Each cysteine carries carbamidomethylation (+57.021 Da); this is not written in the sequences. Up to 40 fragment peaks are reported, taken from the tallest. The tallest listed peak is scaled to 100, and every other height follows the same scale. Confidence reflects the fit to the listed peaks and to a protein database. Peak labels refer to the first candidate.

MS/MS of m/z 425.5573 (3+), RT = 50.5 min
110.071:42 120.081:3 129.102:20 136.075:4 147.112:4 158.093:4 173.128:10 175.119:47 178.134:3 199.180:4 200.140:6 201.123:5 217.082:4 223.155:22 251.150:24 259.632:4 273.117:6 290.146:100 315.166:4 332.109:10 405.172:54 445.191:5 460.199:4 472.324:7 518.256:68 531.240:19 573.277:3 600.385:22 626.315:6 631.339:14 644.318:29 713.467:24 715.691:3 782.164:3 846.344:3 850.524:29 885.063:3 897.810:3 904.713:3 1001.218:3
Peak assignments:
ion	m/z
y1	175.119
y2	290.146
y3	405.172
y4	518.256
y4(2+)	259.632
y5	631.339
b2	200.140
b3	315.166
b5	531.240
b6	644.318
y1-NH3	158.093
y2-NH3	273.117
b6-H2O	626.315
int(DT)	217.082
int(DTD)	332.109
int(DTDL)	445.191
Peptide: AKDTDLLLDDR - 99%
PTMs: none
Calculated monoisotopic mass: 1273.6514 Da
Precursor mass error: -1.0 ppm
Matched intensity: 60%
Bond coverage: 8 of 10
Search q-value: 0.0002
Stretches of unproven order: A1-K2, T4-D5

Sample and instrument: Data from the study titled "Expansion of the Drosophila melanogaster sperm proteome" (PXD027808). The sample was taken from Drosophila melanogaster. Sample details: strain: w1118; material: sperm from seminal vesicles; time: 7 days old; medium: cornmeal medium. Digestion of the proteins employed trypsin. Acquisition was done on Q Exactive.